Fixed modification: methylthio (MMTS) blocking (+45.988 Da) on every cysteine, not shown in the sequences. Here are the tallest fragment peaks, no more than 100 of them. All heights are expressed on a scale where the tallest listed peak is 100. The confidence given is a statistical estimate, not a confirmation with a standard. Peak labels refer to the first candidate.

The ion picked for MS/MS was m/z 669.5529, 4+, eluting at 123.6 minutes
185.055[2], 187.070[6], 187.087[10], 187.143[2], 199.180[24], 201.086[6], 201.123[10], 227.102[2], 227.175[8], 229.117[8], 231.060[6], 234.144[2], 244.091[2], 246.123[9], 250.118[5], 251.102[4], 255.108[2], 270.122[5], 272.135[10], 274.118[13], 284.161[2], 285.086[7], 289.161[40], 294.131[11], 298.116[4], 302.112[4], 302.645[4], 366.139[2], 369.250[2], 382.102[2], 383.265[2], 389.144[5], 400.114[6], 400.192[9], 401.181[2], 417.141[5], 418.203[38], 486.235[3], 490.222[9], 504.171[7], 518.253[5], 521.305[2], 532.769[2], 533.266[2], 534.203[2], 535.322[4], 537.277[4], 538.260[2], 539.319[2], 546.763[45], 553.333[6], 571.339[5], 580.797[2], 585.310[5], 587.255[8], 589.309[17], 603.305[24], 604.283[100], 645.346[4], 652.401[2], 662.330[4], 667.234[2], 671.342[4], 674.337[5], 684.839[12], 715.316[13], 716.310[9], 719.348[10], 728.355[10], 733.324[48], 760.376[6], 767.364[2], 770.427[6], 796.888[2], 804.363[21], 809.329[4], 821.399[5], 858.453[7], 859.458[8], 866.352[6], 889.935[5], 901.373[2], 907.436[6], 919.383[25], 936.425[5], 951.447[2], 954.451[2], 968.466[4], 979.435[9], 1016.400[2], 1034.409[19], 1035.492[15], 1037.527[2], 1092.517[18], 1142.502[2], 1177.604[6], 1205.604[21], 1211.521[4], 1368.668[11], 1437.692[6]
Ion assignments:
289.161  y2 +NR
418.203  y3 +E
604.283  y4 +W
302.645  y4^2
733.324  y5 +E
804.363  y6 +A
919.383  y7 +D
1034.409  y8 +D
227.175  b2 +II
645.346  b6
760.376  b7 +D
907.436  b8 +F
1035.492  b9 +Q
518.253  b9^2
1092.517  b10 +G
546.763  b10^2
1205.604  b11 +L
603.305  b11^2
1368.668  b12 +Y
684.839  b12^2
728.355  b13^2 +S
821.399  b14^2 +W
936.425  b16^2 +DD
272.135  y2-NH3
400.192  y3-H2O
401.181  y3-NH3
587.255  y4-NH3
294.131  y4-NH3^2
715.316  y5-H2O
901.373  y7-H2O
1016.400  y8-H2O
1437.692  b13-H2O
719.348  b13-H2O^2
199.180  a2
1177.604  a11
187.070  internal DA
201.086  internal AE
231.060  internal DD
244.091  internal EN
246.123  internal SW-CO
251.102  internal YS
274.118  internal SW
302.112  internal WD
389.144  internal SWD
417.141  internal WDD
504.171  internal SWDD
Leading candidate: IIGSHHDFQGLYSWDDAEWENR
Estimated probability: 99%
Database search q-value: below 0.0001
Protein: Pentafunctional AROM polypeptide (ARO1, P08566)
Residues: 1193-1214
Taxon: Saccharomyces cerevisiae
Residues the ladder does not order: G3-H6, N21-R22

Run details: The sample was sourced from Saccharomyces cerevisiae. Experimental condition: material: whole cell lysate, affinity pulldown eluate; medium: YPD; time: mid-exponential phase. Peptides were produced with trypsin as the protease. Mass spectrometer used: Q Exactive.